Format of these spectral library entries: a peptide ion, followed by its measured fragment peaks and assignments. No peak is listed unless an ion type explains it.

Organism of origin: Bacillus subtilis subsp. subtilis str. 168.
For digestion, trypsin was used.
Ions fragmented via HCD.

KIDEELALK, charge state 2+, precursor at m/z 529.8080
m/z 101.107 (I=5) a(1)
m/z 102.055 (I=5) immonium E
m/z 129.102 (I=100) y(1)-H2O
m/z 130.086 (I=23) y(1)-NH3
m/z 147.112 (I=25) y(1)
m/z 157.133 (I=1) internal LA-CO
m/z 185.128 (I=2) internal LA
m/z 201.123 (I=2) internal ID-CO
m/z 214.190 (I=4) a(2)
m/z 224.175 (I=2) b(2)-H2O
m/z 225.159 (I=5) b(2)-NH3
m/z 229.116 (I=1) internal ID
m/z 242.185 (I=5) b(2)
m/z 245.076 (I=10) internal DE
m/z 259.092 (I=2) internal EE
m/z 260.196 (I=19) y(2)
m/z 331.232 (I=10) y(3)
m/z 356.107 (I=2) internal DEE-H2O
m/z 357.213 (I=2) b(3)
m/z 358.158 (I=2) internal IDE
m/z 372.175 (I=2) internal EEL
m/z 374.118 (I=16) internal DEE
m/z 444.316 (I=9) y(4)
m/z 487.201 (I=18) internal IDEE
m/z 521.291 (I=7) precursor-NH3²⁺
m/z 573.356 (I=2) y(5)
m/z 598.266 (I=2) b(5)-NH3
m/z 615.296 (I=5) b(5)
m/z 700.381 (I=1) a(6)
m/z 702.399 (I=8) y(6)
m/z 711.354 (I=2) b(6)-NH3
m/z 728.385 (I=8) b(6)
m/z 771.420 (I=6) a(7)
m/z 782.397 (I=2) b(7)-NH3
m/z 799.415 (I=12) b(7)
m/z 817.427 (I=32) y(7)
m/z 930.511 (I=23) y(8)
Est. probability: 0.99

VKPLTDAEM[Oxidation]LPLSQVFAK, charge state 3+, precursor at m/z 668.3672
m/z 101.071 (I=4) immonium Q
m/z 102.055 (I=9) immonium E
m/z 120.080 (I=24) immonium F
m/z 129.102 (I=100) y(1)-H2O
m/z 130.086 (I=7) y(1)-NH3
m/z 147.112 (I=7) y(1)
m/z 183.112 (I=4) y(3)²⁺
m/z 200.139 (I=5) y(2)-H2O
m/z 201.123 (I=7) y(2)-NH3
m/z 211.143 (I=13) b(2)-NH3
m/z 218.149 (I=6) y(2)
m/z 228.169 (I=12) b(2)
m/z 312.190 (I=5) internal PLT
m/z 315.164 (I=7) internal SQV
m/z 365.216 (I=8) y(3)
m/z 426.231 (I=12) internal PLSQ
m/z 427.216 (I=9) internal PLTD
m/z 445.260 (I=10) y(8)²⁺
m/z 464.285 (I=5) y(4)
m/z 498.254 (I=6) internal PLTDA
m/z 525.303 (I=10) internal PLSQV
m/z 627.295 (I=11) internal PLTDAE
m/z 679.375 (I=23) y(6)
m/z 792.462 (I=9) y(7)
m/z 854.460 (I=9) b(8)
m/z 889.510 (I=57) y(8)
m/z 1001.498 (I=10) b(9)
m/z 1002.583 (I=4) y(9)
m/z 1114.573 (I=4) b(10)
Est. probability: 0.99

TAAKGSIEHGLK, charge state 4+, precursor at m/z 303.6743
m/z 102.055 (I=7) immonium E
m/z 110.071 (I=26) immonium H
m/z 129.102 (I=100) y(1)-H2O
m/z 130.086 (I=21) y(1)-NH3
m/z 145.097 (I=16) a(2)
m/z 147.112 (I=19) y(1)
m/z 173.091 (I=4) b(2)
m/z 226.117 (I=3) b(3)-H2O
m/z 227.642 (I=5) y(4)²⁺
m/z 260.196 (I=3) y(2)
m/z 306.119 (I=3) internal EHG-H2O
m/z 308.172 (I=4) internal HGL
m/z 317.218 (I=14) y(3)
m/z 324.128 (I=5) internal EHG
m/z 420.731 (I=6) y(8)²⁺
m/z 437.213 (I=4) internal IEHG
m/z 454.277 (I=13) y(4)
m/z 484.778 (I=3) y(9)²⁺
m/z 565.309 (I=5) y(5)-H2O
m/z 583.318 (I=12) y(5)
m/z 696.405 (I=5) y(6)
m/z 840.454 (I=9) y(8)
Est. probability: 0.99

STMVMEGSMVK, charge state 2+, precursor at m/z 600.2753
m/z 104.053 (I=100) immonium M
m/z 129.101 (I=35) y(1)-H2O
m/z 130.085 (I=13) y(1)-NH3
m/z 147.112 (I=18) y(1)
m/z 161.091 (I=29) a(2)
m/z 171.075 (I=23) b(2)-H2O
m/z 189.086 (I=39) b(2)
m/z 246.179 (I=16) y(2)
m/z 258.089 (I=11) internal GSM-H2O
m/z 276.099 (I=12) internal GSM
m/z 302.115 (I=60) b(3)-H2O
m/z 318.109 (I=6) internal MEG
m/z 320.125 (I=13) b(3)
m/z 375.171 (I=4) internal GSMV
m/z 377.220 (I=16) y(3)
m/z 405.140 (I=13) internal MEGS
m/z 464.251 (I=12) y(4)
m/z 521.273 (I=34) y(5)
m/z 650.312 (I=34) y(6)
m/z 763.344 (I=4) y(7)-H2O
m/z 781.354 (I=79) y(7)
m/z 880.423 (I=43) y(8)
m/z 1011.457 (I=15) y(9)
m/z 1012.459 (I=15) y(9) iso1
Est. probability: 0.99

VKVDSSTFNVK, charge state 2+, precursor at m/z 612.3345
m/z 120.080 (I=12) immonium F
m/z 129.102 (I=100) y(1)-H2O
m/z 130.086 (I=4) y(1)-NH3
m/z 147.112 (I=7) y(1)
m/z 210.159 (I=2) b(2)-H2O
m/z 228.170 (I=11) b(2)
m/z 246.179 (I=3) y(2)
m/z 327.238 (I=4) b(3)
m/z 343.194 (I=3) y(3)-NH3
m/z 360.223 (I=4) y(3)
m/z 507.288 (I=3) y(4)
m/z 562.796 (I=5) y(10)²⁺
m/z 782.405 (I=7) y(7)
m/z 879.415 (I=3) y(8)-H2O
m/z 897.429 (I=14) y(8)
m/z 996.496 (I=20) y(9)
Est. probability: 0.99

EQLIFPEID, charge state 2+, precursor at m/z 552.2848
m/z 101.071 (I=4) immonium Q
m/z 102.054 (I=17) a(1)
m/z 116.033 (I=5) y(1)-H2O
m/z 120.080 (I=36) immonium F
m/z 134.044 (I=23) y(1)
m/z 199.106 (I=27) internal PE-CO
m/z 199.179 (I=9) internal LI-CO
m/z 217.132 (I=9) internal FP-CO
m/z 227.101 (I=87) internal PE
m/z 227.174 (I=10) internal LI
m/z 230.113 (I=4) a(2)
m/z 233.163 (I=6) internal IF-CO
m/z 240.096 (I=50) b(2)-H2O
m/z 242.148 (I=7) internal QL
m/z 245.128 (I=19) internal FP
m/z 247.127 (I=35) y(2)
m/z 258.107 (I=74) b(2)
m/z 261.158 (I=5) internal IF
m/z 340.185 (I=14) internal PEI
m/z 353.179 (I=100) b(3)-H2O
m/z 355.231 (I=6) internal QLI
m/z 371.190 (I=80) b(3)
m/z 374.168 (I=28) internal FPE
m/z 374.241 (I=5) internal LIF
m/z 455.212 (I=9) y(4)-H2O
m/z 456.278 (I=6) a(4)
m/z 466.263 (I=31) b(4)-H2O
m/z 473.225 (I=24) y(4)
m/z 484.273 (I=31) b(4)
m/z 487.253 (I=4) internal IFPE
m/z 603.344 (I=8) a(5)
m/z 613.335 (I=8) b(5)-H2O
m/z 620.290 (I=6) y(5)
m/z 631.343 (I=28) b(5)
Est. probability: 0.99